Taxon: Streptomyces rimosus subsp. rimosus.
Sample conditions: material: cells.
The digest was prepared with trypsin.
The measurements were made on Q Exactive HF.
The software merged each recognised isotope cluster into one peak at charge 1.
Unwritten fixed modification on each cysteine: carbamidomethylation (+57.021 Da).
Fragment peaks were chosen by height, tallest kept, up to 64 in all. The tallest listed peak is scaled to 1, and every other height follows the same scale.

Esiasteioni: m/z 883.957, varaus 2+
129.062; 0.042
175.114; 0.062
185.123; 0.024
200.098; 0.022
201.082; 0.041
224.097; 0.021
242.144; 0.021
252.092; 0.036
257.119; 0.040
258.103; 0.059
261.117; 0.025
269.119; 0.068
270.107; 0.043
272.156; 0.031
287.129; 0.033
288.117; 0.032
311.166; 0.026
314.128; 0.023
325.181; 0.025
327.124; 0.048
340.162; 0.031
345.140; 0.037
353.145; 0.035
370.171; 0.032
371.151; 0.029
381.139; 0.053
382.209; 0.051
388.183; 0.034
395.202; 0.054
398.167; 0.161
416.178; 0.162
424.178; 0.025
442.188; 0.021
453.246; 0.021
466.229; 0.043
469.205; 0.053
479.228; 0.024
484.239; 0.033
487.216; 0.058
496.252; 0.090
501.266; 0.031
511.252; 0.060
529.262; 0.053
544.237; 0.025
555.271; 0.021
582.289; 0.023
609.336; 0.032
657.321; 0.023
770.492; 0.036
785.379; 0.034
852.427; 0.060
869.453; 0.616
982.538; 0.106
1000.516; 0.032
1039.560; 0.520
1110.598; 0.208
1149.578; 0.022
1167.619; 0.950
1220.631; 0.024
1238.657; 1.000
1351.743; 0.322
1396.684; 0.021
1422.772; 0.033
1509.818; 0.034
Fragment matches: internal-AES-H2O = 270.107, internal-AES = 288.117, b4 = 345.140, a5 = 388.183, y3 = 395.202, b5-H2O = 398.167, b5 = 416.178, y4-NH3 = 479.228, y4 = 496.252, a6 = 501.266, b6-H2O = 511.252, b6 = 529.262, b7-H2O = 582.289, y5 = 609.336, b8 = 657.321, b10 = 785.379, y7-NH3 = 852.427, y7 = 869.453, y8 = 982.538, y9 = 1039.560, y10 = 1110.598, y11 = 1167.619, y12 = 1238.657, y13 = 1351.743, y14 = 1422.772, y15 = 1509.818
Candidates:
* GAESAIAGAGLPYITGYR - high
Calculated mass: 1765.8999 Da
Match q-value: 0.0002
Protein: Orotate phosphoribosyltransferase (pyrE, A0ABY3Z2V2)
Protein positions: 158-175
Taxon: Streptomyces rimosus
Neutral mass: 1765.899 Da
Residues the ladder does not order: G1-E3, P12-Y13, G16-R18